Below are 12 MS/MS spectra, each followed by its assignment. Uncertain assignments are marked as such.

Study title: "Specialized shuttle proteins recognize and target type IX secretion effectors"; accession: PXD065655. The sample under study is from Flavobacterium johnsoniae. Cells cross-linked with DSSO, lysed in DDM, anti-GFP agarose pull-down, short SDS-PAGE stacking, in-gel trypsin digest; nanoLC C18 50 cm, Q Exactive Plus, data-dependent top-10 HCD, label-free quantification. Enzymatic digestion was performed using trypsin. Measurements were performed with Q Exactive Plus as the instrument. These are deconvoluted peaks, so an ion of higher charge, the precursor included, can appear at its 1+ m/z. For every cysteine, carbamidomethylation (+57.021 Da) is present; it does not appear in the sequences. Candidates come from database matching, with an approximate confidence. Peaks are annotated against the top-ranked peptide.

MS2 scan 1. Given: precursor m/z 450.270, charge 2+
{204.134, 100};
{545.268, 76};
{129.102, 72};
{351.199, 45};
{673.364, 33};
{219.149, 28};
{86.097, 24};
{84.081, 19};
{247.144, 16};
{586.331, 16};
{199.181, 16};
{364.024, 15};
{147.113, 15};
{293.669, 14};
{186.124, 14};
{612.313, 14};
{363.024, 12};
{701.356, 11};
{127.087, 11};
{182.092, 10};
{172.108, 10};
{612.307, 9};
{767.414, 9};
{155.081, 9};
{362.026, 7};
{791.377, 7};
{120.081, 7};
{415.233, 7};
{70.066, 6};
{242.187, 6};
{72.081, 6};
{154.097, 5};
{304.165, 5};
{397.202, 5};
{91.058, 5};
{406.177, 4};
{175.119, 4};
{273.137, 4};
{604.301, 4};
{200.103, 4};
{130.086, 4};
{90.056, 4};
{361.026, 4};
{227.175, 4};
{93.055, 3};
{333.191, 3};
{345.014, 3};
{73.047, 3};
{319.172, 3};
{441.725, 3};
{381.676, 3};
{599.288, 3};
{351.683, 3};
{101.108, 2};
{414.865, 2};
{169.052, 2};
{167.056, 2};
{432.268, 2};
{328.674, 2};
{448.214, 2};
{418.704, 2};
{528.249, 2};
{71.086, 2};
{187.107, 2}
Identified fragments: 175.12 -> y1, 319.17 -> y3, 448.21 -> y4, 545.27 -> y5, 273.14 -> y5++, 673.36 -> y6, 227.18 -> b2, 328.67 -> y6-NH3++, 199.18 -> a2, 70.07 -> Imm-P, 84.08 -> Imm-K-NH3, 86.10 -> Imm-L/I, 101.11 -> Imm-K
First choice: ILKPESGR
P(correct): 70%
Other possibilities: other (confidence 30%)

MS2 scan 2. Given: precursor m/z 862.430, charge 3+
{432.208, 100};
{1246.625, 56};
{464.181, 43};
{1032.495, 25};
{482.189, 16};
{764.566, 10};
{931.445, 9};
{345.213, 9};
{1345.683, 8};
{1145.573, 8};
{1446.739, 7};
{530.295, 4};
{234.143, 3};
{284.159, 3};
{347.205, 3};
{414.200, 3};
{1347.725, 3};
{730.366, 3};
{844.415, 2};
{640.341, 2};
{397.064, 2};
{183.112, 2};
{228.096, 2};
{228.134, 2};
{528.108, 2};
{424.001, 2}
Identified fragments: none
First choice: unassigned

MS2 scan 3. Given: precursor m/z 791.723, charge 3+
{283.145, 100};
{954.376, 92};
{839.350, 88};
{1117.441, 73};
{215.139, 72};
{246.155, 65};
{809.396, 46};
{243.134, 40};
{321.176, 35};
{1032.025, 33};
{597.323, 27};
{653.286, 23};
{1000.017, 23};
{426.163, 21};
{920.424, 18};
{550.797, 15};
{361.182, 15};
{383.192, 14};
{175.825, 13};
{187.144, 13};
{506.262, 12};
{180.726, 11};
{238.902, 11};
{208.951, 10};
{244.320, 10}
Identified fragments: 321.18 -> y3, 597.32 -> y5, 809.40 -> y7, 1032.03 -> y18++, 426.16 -> b3, 920.42 -> y8-NH3, 1000.02 -> y18-CH4SO++, 283.15 -> a2
First choice: YFDAANRPIM(ox)QLQPDYISSK
P(correct): 90%
Other possibilities: none close
Matched intensity: 34%
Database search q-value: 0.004

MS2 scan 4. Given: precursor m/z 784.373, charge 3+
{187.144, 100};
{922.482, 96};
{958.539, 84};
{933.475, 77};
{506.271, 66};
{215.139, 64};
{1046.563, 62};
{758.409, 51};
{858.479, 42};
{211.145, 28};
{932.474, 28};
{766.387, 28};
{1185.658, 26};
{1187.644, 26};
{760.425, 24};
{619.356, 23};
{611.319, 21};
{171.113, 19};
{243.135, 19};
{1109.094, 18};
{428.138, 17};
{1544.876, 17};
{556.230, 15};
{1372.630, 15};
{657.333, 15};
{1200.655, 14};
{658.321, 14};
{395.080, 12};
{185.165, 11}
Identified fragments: 506.27 -> y4, 619.36 -> y5, 766.39 -> y6, 922.48 -> y8, 243.14 -> b2, 858.48 -> y8-CH4SO, 1187.64 -> y11-CH4SO, 658.32 -> b6-H2O, 215.14 -> a2
First choice: EIFSQAYGM(ox)GTEVGVM(ox)LPFSR
P(correct): 90%
Other possibilities: none close
Matched intensity: 37%
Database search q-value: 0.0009

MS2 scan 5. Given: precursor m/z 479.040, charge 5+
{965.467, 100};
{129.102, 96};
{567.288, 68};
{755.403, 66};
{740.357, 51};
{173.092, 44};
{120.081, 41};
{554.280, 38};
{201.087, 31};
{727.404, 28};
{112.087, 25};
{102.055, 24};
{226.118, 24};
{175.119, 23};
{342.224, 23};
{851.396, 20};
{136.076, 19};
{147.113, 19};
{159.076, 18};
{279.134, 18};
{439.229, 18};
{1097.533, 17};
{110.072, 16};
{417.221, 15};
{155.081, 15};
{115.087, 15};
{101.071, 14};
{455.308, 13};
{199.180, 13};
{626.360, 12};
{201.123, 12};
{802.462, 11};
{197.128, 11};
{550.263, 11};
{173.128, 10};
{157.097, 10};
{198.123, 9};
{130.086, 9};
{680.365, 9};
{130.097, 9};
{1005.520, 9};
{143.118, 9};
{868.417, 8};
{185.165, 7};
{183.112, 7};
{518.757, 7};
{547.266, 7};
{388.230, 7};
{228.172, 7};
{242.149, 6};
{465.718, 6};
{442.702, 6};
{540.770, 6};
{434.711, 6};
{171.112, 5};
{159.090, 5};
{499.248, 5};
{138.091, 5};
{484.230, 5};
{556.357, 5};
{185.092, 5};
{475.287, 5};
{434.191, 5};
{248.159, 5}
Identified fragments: 175.12 -> y1, 417.22 -> y3, 554.28 -> y4, 740.36 -> y5, 868.42 -> y6, 434.71 -> y6++, 965.47 -> y7, 518.76 -> y8++, 547.27 -> y9++, 442.70 -> b7++, 499.25 -> b8++, 851.40 -> y6-NH3, 434.19 -> b7-NH3++, 540.77 -> b9-H2O++, 226.12 -> int(GAP), 101.07 -> Imm-Q, 110.07 -> Imm-H, 112.09 -> Imm-R-NH3, 120.08 -> Imm-F, 159.09 -> Imm-W
First choice: NDKHNFQLTVTGAPQWHNQR
P(correct): 99%
Other possibilities: none close
Matched intensity: 36%
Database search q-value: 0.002

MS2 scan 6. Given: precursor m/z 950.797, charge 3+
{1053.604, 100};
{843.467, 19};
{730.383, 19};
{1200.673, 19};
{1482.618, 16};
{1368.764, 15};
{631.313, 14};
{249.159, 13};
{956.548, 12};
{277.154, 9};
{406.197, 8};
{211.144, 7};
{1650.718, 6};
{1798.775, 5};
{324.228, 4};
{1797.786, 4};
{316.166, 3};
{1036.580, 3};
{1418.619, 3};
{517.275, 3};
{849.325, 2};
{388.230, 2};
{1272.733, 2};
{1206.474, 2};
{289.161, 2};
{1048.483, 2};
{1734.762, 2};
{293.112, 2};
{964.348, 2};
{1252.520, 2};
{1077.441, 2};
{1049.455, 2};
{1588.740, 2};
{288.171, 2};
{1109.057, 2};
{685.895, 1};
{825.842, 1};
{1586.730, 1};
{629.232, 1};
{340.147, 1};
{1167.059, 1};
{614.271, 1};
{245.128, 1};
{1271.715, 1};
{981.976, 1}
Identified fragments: 289.16 -> y2, 388.23 -> y3, 517.28 -> y4, 631.31 -> y5, 316.17 -> y5++, 730.38 -> y6, 843.47 -> y7, 956.55 -> y8, 1053.60 -> y9, 1200.67 -> y10, 1271.72 -> y11, 1368.76 -> y12, 1109.06 -> y20++, 277.15 -> b2, 406.20 -> b3, 1048.48 -> b9, 1252.52 -> b11, 1482.62 -> b13, 1650.72 -> b15, 1797.79 -> b16, 1036.58 -> y9-NH3, 1418.62 -> b13-CH4SO, 249.16 -> a2, 211.14 -> int(PL), 245.13 -> int(FP), 293.11 -> int(YE), 324.23 -> int(PLL), 1798.78 -> b16 iso1
First choice: LYELDGYGHGM(ox)TEPAFPLLVNEVNR
P(correct): 99%
Other possibilities: none close
Matched intensity: 92%
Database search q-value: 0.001

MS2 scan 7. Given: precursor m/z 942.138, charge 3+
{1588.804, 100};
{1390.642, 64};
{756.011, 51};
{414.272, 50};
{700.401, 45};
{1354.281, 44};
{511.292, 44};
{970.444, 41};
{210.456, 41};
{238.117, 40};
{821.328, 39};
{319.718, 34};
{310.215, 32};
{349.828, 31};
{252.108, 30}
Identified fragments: 414.27 -> y4, 700.40 -> y7, 1588.80 -> y14, 238.12 -> b3-H2O
First choice: GPTASAGQLGATHSQALENWFANTPGLK
P(correct): 60%
Other possibilities: other (confidence 40%)

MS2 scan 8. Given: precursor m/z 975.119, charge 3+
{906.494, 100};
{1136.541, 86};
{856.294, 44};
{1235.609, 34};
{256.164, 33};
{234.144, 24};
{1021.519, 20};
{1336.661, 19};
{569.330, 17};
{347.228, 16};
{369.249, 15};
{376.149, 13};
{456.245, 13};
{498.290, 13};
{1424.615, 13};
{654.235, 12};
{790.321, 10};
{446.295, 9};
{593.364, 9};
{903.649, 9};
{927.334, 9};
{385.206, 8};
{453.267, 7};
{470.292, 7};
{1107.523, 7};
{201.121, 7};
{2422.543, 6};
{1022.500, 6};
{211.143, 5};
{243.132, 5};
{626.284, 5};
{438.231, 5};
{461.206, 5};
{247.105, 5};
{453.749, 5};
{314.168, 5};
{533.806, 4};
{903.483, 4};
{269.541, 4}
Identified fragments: 234.14 -> y2, 347.23 -> y3, 446.30 -> y4, 593.36 -> y5, 906.49 -> y8, 453.75 -> y8++, 1021.52 -> y9, 1136.54 -> y10, 1235.61 -> y11, 1336.66 -> y12, 256.16 -> b3, 369.25 -> b4, 498.29 -> b5, 569.33 -> b6, 1107.52 -> b10, 1424.62 -> b13, 470.29 -> a5, 201.12 -> int(TV), 243.13 -> int(LE), 314.17 -> int(LEA), 376.15 -> int(PYD), 654.24 -> int(PYDYD)
First choice: AALLEAPYDYDSDYTVDDPSEFVISK
P(correct): 99%
Other possibilities: none close
Matched intensity: 76%
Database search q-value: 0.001

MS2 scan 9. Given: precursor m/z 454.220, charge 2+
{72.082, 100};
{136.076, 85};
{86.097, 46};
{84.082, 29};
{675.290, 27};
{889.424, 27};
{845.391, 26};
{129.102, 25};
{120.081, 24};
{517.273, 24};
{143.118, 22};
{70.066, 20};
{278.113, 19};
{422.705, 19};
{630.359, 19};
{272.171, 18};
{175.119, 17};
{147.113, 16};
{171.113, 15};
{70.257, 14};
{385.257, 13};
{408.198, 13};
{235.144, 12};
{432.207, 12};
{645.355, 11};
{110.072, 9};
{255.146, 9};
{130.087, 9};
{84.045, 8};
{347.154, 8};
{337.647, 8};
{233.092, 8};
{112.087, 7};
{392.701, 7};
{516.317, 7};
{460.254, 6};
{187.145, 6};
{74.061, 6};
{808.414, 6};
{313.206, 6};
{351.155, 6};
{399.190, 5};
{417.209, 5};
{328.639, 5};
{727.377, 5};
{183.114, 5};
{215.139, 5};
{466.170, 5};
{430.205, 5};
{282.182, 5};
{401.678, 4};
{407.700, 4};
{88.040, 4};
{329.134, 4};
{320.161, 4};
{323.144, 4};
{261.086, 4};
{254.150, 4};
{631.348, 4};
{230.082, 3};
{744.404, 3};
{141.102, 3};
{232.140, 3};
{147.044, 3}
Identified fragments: none
First choice: unknown

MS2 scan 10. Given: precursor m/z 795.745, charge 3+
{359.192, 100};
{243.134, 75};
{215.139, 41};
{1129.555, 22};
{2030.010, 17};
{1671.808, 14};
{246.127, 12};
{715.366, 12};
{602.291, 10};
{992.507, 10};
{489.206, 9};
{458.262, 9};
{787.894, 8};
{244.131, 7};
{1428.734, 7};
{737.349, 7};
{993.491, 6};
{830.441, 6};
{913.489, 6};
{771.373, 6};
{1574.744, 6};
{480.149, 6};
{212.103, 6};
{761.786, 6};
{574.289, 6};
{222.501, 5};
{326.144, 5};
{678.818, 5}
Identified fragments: 359.19 -> y3, 458.26 -> y4, 992.51 -> y9, 1129.56 -> y10, 1428.73 -> y12, 2030.01 -> y17, 243.13 -> b2, 244.13 -> y2-H2O, 215.14 -> a2, 212.10 -> int(PN), 326.14 -> int(PNN), 489.21 -> int(PNNY), 602.29 -> int(PNNYI)
First choice: LELPNNYIWLHYTGNVVPDK
P(correct): 90%
Other possibilities: none close
Matched intensity: 74%
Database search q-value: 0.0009

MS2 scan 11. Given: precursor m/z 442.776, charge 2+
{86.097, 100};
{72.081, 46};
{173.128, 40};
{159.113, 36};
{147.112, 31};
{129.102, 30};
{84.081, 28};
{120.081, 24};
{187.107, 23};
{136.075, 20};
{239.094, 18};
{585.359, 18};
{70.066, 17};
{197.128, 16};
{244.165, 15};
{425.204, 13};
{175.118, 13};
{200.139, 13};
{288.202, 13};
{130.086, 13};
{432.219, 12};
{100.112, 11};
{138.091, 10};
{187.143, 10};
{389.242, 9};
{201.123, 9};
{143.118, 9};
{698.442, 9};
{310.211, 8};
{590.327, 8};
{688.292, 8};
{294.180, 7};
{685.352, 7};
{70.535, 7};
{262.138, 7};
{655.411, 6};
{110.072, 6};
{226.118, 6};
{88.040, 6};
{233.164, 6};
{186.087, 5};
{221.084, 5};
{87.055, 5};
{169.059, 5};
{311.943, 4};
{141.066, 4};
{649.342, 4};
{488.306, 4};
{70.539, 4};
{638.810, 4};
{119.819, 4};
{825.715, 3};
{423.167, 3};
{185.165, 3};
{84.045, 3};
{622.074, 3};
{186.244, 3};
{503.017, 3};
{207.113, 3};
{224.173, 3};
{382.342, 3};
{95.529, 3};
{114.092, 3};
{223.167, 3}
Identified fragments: 147.11 -> y1, 389.24 -> y3, 488.31 -> y4, 585.36 -> y5, 698.44 -> y6, 187.11 -> b2, 129.10 -> y1-H2O, 130.09 -> y1-NH3, 159.11 -> a2, 310.21 -> int(VLP), 70.07 -> Imm-P, 72.08 -> Imm-V, 84.05 -> Imm-E-H2O, 84.08 -> Imm-K-NH3, 86.10 -> Imm-L/I
First choice: SVLPVLEK
P(correct): 80%
Other possibilities: other (confidence 20%)

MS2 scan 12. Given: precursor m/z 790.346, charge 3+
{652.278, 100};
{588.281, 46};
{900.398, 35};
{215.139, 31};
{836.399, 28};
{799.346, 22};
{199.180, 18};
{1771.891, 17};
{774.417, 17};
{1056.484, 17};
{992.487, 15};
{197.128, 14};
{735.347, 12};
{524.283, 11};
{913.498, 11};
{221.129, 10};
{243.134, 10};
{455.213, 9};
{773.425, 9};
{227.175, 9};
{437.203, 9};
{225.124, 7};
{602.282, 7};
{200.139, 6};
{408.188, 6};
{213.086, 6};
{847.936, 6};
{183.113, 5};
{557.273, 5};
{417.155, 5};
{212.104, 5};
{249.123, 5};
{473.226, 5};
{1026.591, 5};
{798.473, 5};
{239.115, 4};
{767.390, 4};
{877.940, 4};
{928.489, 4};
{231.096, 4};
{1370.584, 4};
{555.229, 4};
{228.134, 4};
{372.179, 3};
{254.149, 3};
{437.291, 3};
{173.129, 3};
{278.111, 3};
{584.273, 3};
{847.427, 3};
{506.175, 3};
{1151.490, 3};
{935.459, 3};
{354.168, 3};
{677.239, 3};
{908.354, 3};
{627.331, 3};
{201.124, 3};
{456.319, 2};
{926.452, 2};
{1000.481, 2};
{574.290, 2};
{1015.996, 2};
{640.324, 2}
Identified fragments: 408.19 -> y3, 555.23 -> y4, 652.28 -> y5, 799.35 -> y6, 900.40 -> y7, 1056.48 -> y9, 243.13 -> b2, 372.18 -> b3, 473.23 -> b4, 1370.58 -> b11, 588.28 -> y5-CH4SO, 735.35 -> y6-CH4SO, 836.40 -> y7-CH4SO, 992.49 -> y9-CH4SO, 225.12 -> b2-H2O, 354.17 -> b3-H2O, 455.21 -> b4-H2O, 602.28 -> b5-H2O, 215.14 -> a2, 173.13 -> int(VT-CO), 183.11 -> int(VT-H2O), 201.12 -> int(VT), 213.09 -> int(ET-H2O), 221.13 -> int(TF-CO), 231.10 -> int(ET), 249.12 -> int(TF), 417.16 -> int(CQQ), 506.18 -> int(PM(ox)M(ox)N)
First choice: EIETFCQQNYGVTFPM(ox)M(ox)NK
P(correct): 99%
Other possibilities: none close
Matched intensity: 66%
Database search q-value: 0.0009